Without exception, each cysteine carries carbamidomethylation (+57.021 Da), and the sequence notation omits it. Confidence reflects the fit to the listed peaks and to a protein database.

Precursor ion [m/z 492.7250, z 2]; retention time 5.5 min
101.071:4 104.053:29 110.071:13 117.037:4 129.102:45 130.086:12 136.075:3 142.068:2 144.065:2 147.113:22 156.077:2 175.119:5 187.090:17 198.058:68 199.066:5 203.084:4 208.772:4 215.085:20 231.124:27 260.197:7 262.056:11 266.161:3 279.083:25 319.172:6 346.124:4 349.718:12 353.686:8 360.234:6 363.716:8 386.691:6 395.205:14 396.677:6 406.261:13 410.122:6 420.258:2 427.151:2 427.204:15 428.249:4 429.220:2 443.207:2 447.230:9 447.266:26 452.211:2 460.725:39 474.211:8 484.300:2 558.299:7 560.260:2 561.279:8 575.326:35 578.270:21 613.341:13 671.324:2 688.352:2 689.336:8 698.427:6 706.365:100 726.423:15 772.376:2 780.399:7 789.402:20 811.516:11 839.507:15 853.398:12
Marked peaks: 101.071 (Imm-Q), 104.053 (Imm-M), 129.102 (y1-H2O+), 130.086 (y1-NH3+), 147.113 (y1+), 215.085 (b2-CH4SO+), 279.083 (b2+), 346.124 (b3-CH4SO+), 353.686 (y6++), 360.234 (y3+), 395.205 (y7-CH4SO++), 410.122 (b3+), 427.204 (y7++), 429.220 (int QSGR), 447.266 (y4+), 460.725 (parent-CH4SO++), 558.299 (y5-NH3+), 575.326 (y5+), 688.352 (y6-H2O+), 689.336 (y6-NH3+), 706.365 (y6+), 789.402 (y7-CH4SO+), 853.398 (y7+)
Shortlist:
* MM(ox)MQSGRK 0.99
Modified residues: oxidation on M2
Theoretical neutral mass: 983.4351 Da
Precursor mass error: +0.4 ppm
Explained intensity: 56%
Bond coverage: 6 of 7
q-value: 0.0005
Residues the ladder does not order: G6-R7

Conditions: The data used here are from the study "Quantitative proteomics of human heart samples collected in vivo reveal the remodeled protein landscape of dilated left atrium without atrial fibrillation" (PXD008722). The origin of the sample is Homo sapiens. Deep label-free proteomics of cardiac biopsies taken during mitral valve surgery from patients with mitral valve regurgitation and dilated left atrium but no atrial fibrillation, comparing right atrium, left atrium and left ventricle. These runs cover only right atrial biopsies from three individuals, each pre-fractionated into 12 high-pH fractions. Experimental condition: material: right atrium biopsy; clinical group: mitral valve regurgitation; fraction: 4. enzyme=trypsin. Spectra were recorded on Q Exactive using HCD fragmentation.